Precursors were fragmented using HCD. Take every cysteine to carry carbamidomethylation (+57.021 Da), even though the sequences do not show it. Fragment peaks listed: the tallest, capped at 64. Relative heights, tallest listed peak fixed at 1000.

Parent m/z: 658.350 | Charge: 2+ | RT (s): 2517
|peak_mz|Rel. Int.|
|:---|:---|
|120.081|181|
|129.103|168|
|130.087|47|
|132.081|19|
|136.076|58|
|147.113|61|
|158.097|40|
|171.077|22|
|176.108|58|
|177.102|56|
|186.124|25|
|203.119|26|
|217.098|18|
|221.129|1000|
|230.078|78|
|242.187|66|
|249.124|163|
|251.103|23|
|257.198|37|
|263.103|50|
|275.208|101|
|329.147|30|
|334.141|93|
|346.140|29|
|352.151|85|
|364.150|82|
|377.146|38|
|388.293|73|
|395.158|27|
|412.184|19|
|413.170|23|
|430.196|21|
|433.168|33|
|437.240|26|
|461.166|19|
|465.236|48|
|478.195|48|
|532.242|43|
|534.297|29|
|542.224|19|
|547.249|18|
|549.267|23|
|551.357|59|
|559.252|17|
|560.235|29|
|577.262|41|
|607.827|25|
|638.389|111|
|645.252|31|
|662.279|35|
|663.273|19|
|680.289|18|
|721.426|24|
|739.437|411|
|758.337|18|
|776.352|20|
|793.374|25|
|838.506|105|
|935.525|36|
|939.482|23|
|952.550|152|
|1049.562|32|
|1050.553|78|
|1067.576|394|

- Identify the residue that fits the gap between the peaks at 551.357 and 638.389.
  It works out to 87.032, which fits serine (S) (residue mass 87.032).

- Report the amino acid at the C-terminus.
  The residue is lysine (K).

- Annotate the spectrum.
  {"y1 +K": 147.113, "y2 +K": 275.208, "y3 +L": 388.293, "y4 +Y": 551.357, "y5 +S": 638.389, "y6 +T": 739.437, "y7 +V": 838.506, "y8 +N": 952.550, "y9 +D": 1067.576, "y9^2": 534.297, "y10^2 +F": 607.827, "b2 +TF": 249.124, "b3 +D": 364.150, "b4 +N": 478.195, "b5 +V": 577.262, "y1-18": 129.103, "y1-17": 130.087, "y2-18": 257.198, "y6-18": 721.426, "y8-17": 935.525, "y9-18": 1049.562, "y9-17": 1050.553, "b3-18": 346.140, "b4-17": 461.166, "b5-18": 559.252, "b5-17": 560.235, "a2": 221.129, "a5": 549.267, "int DN": 230.078, "int LK": 242.187, "int SY": 251.103, "int FD": 263.103, "int DNV": 329.147, "int TSY-18": 334.141, "int TSY": 352.151, "int FDN": 377.146, "int DNVT": 430.196, "int TSYL": 465.236, "immonium F": 120.081, "immonium Y": 136.076}

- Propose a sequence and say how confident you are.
  TFDNVTSYLKK
ID confidence: high
Close rivals: none close

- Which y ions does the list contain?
  y1, y2, y3, y4, y5, y6, y7, y8, y9 and y10.